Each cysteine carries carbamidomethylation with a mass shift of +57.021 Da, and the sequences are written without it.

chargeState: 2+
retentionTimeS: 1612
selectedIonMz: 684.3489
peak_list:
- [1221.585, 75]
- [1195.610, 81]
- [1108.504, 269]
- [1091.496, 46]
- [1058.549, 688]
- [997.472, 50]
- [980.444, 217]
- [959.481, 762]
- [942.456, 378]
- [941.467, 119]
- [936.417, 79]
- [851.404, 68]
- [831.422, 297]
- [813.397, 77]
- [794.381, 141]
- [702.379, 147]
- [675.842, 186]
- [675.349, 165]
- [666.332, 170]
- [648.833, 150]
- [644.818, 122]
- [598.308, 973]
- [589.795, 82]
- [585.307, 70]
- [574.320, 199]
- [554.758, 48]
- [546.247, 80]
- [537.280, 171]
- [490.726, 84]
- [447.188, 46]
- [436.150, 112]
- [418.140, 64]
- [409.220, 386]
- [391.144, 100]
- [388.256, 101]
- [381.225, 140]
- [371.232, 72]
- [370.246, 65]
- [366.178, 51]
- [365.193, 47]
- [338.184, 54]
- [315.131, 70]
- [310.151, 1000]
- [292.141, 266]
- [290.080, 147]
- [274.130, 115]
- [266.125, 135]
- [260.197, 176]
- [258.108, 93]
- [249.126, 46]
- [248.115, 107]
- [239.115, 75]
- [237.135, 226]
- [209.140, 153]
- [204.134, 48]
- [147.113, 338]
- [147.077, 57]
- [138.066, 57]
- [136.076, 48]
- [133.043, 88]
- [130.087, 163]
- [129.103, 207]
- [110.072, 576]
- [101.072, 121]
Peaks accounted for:
ion	m/z
y1 +K	147.113
y2 +I	260.197
y3 +Q	388.256
y5 +GE	574.320
y6 +Q	702.379
y7 +E	831.422
y8 +Q	959.481
y9 +V	1058.549
y10 +H	1195.610
y10^2+	598.308
y11^2+ +T	648.833
b3 +ATH	310.151
b4 +V	409.220
b5 +Q	537.280
b7 +EQ	794.381
b8 +G	851.404
b9 +E	980.444
b9^2+	490.726
b10 +Q	1108.504
b10^2+	554.758
b11 +I	1221.585
y1-H2O	129.103
y1-NH3	130.087
y3-H2O	370.246
y3-NH3	371.232
y8-H2O	941.467
y8-NH3	942.456
y10-NH3^2+	589.795
b3-H2O	292.141
b10-NH3^2+	546.247
a4	381.225
p-H2O^2+	675.349
p-NH3^2+	675.842
int. HV-CO	209.140
int. HV	237.135
int. TH	239.115
int. QE	258.108
int. EQG	315.131
int. THV	338.184
int. HVQ	365.193
Q immonium	101.072
H immonium	110.072
Leading candidate: ATHVQEQGEQIK (confidence 99%)
Mods: none | Precursor error: -0.6 ppm | Intensity explained: 84% | Cleavages seen: 11 of 11 | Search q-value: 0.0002 | Protein match: ADP-ribose glycohydrolase OARD1 (OARD1, A0A8V1ACI6) | Termini: one end was not made by the enzyme

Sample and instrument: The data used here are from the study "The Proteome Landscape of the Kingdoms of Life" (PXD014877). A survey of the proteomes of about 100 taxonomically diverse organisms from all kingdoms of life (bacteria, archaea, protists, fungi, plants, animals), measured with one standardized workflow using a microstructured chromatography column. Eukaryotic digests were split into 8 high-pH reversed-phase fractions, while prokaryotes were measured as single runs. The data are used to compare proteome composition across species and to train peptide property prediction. Conditions of this sample: organism: Gallus gallus; fraction: high-pH fraction 7. Protease: trypsin. The instrument was Q Exactive, and the fragmentation method was HCD.